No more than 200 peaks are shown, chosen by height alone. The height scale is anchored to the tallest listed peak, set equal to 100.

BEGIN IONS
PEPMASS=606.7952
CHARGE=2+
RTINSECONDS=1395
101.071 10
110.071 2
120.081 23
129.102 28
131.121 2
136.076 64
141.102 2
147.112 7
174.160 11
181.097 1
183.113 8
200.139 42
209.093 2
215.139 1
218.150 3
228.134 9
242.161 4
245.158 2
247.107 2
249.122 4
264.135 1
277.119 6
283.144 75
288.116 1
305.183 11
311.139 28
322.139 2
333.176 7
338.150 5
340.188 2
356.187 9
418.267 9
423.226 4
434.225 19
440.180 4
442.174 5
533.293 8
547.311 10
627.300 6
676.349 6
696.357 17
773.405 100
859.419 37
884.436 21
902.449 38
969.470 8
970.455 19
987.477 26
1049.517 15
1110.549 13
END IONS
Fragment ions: {"120.081": "imm(F)", "129.102": "y1-H2O", "136.076": "imm(Y)", "147.112": "y1", "215.139": "int(IT)", "249.122": "int(FE-CO)", "277.119": "int(FE)", "283.144": "a2", "311.139": "b2", "333.176": "y3", "340.188": "int(PEI)", "434.225": "y4", "440.180": "b3", "547.311": "y5", "627.300": "int(PEITGE)", "676.349": "y6", "773.405": "y7", "884.436": "y8-H2O", "902.449": "y8", "1049.517": "y9"}
Possible sequences:
1. YFEPEITGEK - secure
Modifications: none | Elemental formula: C56H81N11O19 | Theoretical neutral mass: 1211.5710 Da | Mass error: +4.0 ppm | Share of listed intensity explained: 63% | Backbone bonds with an ion: 8 of 9 | Order not fixed by the main ion series: G8-E9

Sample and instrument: The protease used was trypsin.